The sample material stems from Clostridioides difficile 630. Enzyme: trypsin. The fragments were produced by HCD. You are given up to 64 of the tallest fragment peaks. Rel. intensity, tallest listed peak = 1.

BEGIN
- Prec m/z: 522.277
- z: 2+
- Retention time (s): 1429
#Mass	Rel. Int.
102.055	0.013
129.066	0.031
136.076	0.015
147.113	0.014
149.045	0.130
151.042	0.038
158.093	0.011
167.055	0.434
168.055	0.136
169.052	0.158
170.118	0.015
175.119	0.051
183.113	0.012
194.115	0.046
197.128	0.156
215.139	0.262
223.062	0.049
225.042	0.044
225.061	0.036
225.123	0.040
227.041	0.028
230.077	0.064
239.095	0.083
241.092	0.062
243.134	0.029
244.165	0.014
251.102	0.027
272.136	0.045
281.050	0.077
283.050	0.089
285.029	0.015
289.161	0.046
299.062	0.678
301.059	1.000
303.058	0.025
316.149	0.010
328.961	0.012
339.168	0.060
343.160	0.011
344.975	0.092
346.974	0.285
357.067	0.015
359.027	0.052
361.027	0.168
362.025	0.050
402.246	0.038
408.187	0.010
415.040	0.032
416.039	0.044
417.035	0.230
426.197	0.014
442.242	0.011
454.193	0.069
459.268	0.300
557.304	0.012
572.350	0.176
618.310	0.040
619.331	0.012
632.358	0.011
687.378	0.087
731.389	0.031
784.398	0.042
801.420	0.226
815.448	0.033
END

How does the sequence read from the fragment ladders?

Precursor record: m/z 522.277 | charge 2+ | neutral mass 1042.539 Da.

Stepping through the y ions from the C-terminus, beginning from water plus a proton (19.018):
y1 175.119: +156.101 = R
y2 289.161: +114.042 = N
y3 402.246: +113.085 = L/I
y4 459.268: +57.022 = G
y5 572.350: +113.082 = L/I
y6 687.378: +115.028 = D
y7 801.420: +114.042 = N
Gap from the last y ion to MH+: 242.13 = a gap, perhaps E + L/I, or K + N

Sequence with mass gaps: [242.13]NDLGLNR. L is written for L/I.

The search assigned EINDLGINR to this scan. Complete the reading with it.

EI accounts for the 242.13 gap (calc. 242.127).
The whole peptide comes to 1042.541 Da, against 1042.539 measured.

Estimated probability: 99%
Labelled peaks:
ion	m/z
y1	175.119
y2	289.161
y3	402.246
y4	459.268
y5	572.350
y6	687.378
y7	801.420
b2	243.134
y1-NH3	158.093
y2-NH3	272.136
y4-NH3	442.242
y7-NH3	784.398
b2-H2O	225.123
b3-H2O	339.168
b4-H2O	454.193
a1	102.055
a2	215.139
internal IND	343.160